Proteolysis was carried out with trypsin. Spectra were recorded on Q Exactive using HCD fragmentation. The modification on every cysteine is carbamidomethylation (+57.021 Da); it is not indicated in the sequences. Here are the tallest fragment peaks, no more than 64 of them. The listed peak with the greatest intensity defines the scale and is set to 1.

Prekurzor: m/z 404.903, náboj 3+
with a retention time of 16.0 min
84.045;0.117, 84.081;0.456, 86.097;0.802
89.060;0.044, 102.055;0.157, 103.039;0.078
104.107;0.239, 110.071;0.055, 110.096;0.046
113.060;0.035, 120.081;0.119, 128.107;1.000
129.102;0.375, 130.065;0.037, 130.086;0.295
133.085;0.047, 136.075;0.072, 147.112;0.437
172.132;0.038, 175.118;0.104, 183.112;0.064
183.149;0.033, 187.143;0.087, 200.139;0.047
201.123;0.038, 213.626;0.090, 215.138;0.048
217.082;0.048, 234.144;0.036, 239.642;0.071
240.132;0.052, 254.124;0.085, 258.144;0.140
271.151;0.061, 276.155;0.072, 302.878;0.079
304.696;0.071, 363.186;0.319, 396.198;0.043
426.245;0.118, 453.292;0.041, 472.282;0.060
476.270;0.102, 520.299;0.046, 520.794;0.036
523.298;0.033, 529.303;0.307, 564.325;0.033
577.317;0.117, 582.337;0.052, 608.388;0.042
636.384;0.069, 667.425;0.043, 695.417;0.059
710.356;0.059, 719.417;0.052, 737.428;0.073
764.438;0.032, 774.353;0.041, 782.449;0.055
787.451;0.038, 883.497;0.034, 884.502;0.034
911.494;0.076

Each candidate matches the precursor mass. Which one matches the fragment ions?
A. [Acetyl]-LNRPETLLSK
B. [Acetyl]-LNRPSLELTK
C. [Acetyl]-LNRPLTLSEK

Chosen: C ([Acetyl]-LNRPLTLSEK). Ion matches (b and y): 8 for A, 7 for B and 13 for C.

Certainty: 0.85
Identified fragments: 84.045 (imm. E-H2O) | 84.081 (imm. K-NH3) | 86.097 (imm. L/I) | 102.055 (imm. E) | 128.107 (a1) | 129.102 (y1-H2O) | 130.086 (y1-NH3) | 147.112 (y1) | 183.112 (int LS-H2O) | 187.143 (int LT-CO) | 201.123 (int LS) | 213.626 (b3++) | 215.138 (int LT) | 217.082 (int SE) | 258.144 (y2-H2O) | 271.151 (int NR) | 276.155 (y2) | 363.186 (y3) | 426.245 (b3) | 472.282 (y8++) | 476.270 (y4) | 520.299 (y9-H2O++) | 520.794 (y9-NH3++) | 523.298 (b4) | 529.303 (y9++) | 577.317 (y5) | 608.388 (a5) | 636.384 (b5) | 719.417 (b6-H2O) | 737.428 (b6) | 787.451 (y7)